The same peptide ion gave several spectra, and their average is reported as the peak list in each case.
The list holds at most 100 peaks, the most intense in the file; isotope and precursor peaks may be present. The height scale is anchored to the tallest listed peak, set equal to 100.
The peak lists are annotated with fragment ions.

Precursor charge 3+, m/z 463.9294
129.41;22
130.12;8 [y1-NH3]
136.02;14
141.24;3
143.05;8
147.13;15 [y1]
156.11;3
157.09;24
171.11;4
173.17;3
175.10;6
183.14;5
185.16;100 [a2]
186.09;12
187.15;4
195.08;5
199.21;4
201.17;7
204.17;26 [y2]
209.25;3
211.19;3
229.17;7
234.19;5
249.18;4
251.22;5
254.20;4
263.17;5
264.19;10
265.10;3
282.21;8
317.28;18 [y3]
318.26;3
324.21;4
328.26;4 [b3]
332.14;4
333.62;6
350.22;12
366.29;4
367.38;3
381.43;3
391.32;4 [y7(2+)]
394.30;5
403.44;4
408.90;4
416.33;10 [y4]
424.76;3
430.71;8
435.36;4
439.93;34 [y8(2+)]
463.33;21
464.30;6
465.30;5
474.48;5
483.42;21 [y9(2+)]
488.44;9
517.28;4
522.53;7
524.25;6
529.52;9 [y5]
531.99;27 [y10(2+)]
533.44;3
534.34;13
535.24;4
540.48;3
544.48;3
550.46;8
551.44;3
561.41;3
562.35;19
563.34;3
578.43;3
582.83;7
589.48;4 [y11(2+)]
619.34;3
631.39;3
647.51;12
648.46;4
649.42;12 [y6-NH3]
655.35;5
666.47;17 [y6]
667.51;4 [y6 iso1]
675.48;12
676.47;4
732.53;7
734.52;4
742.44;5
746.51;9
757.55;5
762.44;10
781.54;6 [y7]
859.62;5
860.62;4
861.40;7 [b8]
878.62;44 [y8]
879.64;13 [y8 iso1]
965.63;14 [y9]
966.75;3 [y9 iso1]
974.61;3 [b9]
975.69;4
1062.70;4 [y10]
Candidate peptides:
* VIDPSPDHLVLGK, probability 0.99
PTMs: none | Molecular formula: C63H104N16O19 | Calculated monoisotopic mass: 1388.7664 Da | Share of listed intensity explained: 46% | Order taken from the database: V1-I2

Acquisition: In terms of species, the sample is from Zea mays. Peptide fragmentation: HCD. MS2 resolution: low (0.5 m/z tolerance).